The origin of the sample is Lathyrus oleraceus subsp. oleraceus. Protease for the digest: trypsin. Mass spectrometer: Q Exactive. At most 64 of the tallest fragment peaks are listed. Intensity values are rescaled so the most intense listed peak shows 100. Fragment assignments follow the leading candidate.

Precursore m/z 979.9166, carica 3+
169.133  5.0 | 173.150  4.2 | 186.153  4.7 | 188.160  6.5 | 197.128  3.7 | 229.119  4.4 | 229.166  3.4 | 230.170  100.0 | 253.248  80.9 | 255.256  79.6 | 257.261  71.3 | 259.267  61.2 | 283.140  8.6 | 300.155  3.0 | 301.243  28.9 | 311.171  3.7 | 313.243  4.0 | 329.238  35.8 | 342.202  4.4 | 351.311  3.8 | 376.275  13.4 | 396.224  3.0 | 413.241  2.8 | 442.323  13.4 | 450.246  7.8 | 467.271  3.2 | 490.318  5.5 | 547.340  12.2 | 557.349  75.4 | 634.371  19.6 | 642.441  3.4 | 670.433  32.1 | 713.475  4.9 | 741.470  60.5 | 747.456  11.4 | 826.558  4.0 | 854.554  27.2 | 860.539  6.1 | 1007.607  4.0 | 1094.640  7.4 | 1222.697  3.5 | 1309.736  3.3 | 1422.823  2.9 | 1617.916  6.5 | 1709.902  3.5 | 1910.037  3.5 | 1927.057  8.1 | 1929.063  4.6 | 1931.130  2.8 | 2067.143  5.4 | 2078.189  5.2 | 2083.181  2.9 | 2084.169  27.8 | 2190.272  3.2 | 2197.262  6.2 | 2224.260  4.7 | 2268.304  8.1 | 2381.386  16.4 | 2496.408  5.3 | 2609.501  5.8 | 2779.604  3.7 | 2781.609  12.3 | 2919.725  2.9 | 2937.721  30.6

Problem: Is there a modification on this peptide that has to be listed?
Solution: Yes, it bears a TMT 6/10/11-plex tag on the N-terminus and a TMT 6/10/11-plex tag on K23.

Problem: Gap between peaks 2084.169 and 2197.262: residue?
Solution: Observed 113.093, residue mass 113.084, matched to leucine or isoleucine (L/I).

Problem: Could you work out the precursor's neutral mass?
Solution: The value is 2936.728 Da, the product of (m/z − 1.00728) and 3.

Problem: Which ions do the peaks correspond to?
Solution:
- y1, 376.275
- y2, 490.318
- y3, 547.340
- y4, 634.371
- y5, 747.456
- y6, 860.539
- y7, 1007.607
- y8, 1094.640
- y9, 1222.697
- y13, 1617.916
- y17, 2084.169
- y18, 2197.262
- y19, 2268.304
- y20, 2381.386
- y21, 2496.408
- y22, 2609.501
- b1, 329.238
- b2, 442.323
- b3, 557.349
- b4, 670.433
- b5, 741.470
- b6, 854.554
- b16, 1931.130
- b17, 2078.189
- y17-NH3, 2067.143
- a1, 301.243
- a4, 642.441
- a5, 713.475
- a6, 826.558
- precursor, 2937.721
- internal PV-CO, 169.133
- internal PV, 197.128
- internal LD, 229.119
- internal PGQ, 283.140
- internal DLA, 300.155
- internal PVN, 311.171
- internal LDL, 342.202
- internal PGQL, 396.224
- internal LDLA, 413.241
- internal PVNR, 467.271
- intact tag, 230.170

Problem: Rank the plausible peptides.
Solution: (+229.16)-VLDLAIPVNRPGQLQSFLLSGNK(+229.16) (confident)

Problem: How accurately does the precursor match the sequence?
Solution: Since the calculated m/z is 979.9145, the error works out to +2.1 ppm.

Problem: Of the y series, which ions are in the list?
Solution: y1, y2, y3, y4, y5, y6, y7, y8, y9, y13, y17, y18, y19, y20, y21 and y22.

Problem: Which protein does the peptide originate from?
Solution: Cupin type-1 domain-containing protein (KIW84_055579, A0A9D5AFY5, Pisum sativum), residues 84 to 106.